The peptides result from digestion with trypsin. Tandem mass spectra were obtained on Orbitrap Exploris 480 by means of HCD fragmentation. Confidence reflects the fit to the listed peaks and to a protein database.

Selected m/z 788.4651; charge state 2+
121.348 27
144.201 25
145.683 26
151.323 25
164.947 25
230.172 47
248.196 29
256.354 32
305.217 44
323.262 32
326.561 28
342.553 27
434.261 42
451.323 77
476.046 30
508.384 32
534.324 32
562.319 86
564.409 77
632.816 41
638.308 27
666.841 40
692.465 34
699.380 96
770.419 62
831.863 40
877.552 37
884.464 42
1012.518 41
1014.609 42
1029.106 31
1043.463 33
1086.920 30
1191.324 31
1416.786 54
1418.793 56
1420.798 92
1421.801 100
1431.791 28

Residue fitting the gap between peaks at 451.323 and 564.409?
The observed gap, 113.086, agrees with the residue mass of leucine or isoleucine (L/I), 113.084.

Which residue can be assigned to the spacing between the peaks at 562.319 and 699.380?
Subtraction gives 137.061, which matches the residue mass of histidine (H) (137.059).

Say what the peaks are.
451.32 = y1 +K[+304.2071]; 564.41 = y2 +L; 692.47 = y4 +GA; 877.55 = y6 +AN; 1014.61 = y7 +H; 434.26 = b1 +[+304.2071]-E; 562.32 = b2 +Q; 699.38 = b3 +H; 770.42 = b4 +A; 884.46 = b5 +N; 1012.52 = b7 +GA; 534.32 = a2; 305.22 = whole tag

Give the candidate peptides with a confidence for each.
[+304.2071]-EQHANGALK[+304.2071]
Probability correct: 99%
Close rivals: nothing close

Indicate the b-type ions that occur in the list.
b1, b2, b3, b4, b5 and b7.